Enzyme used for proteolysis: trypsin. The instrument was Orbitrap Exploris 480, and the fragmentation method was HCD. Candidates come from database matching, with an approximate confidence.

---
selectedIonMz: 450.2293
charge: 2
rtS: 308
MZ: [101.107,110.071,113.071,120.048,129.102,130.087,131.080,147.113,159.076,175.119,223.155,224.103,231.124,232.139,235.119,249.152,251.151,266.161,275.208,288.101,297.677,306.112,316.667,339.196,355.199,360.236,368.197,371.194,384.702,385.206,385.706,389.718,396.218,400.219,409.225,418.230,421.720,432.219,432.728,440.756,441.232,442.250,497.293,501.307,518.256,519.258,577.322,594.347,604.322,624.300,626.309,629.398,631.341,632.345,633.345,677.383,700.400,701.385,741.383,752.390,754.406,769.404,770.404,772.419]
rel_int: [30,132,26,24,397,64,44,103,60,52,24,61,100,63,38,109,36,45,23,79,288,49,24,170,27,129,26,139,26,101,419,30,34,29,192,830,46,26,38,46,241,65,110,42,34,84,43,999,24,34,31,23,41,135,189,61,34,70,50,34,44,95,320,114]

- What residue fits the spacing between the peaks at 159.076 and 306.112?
  They sit 147.036 apart, and that matches methionine (M) with oxidation (residue mass 147.035).

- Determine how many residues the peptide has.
  The peptide has 8 residues.

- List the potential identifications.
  {"GTM[Oxidation]PHKGR": "secure, 99%"}

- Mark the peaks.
  101.107: Imm-K; 110.071: Imm-H; 131.080: a2; 159.076: b2; 175.119: y1; 232.139: y2; 249.152: y4++; 288.101: b3-H2O; 297.677: y5++; 306.112: b3; 339.196: y6-CH4SO++; 360.236: y3; 371.194: y6++; 389.718: y7-CH4SO++; 418.230: p-CH4SO++; 421.720: y7++; 497.293: y4; 577.322: y5-NH3; 594.347: y5; 604.322: b6-CH4SO; 677.383: y6-CH4SO; 741.383: y6

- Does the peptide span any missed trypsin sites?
  1 left uncut: after K6.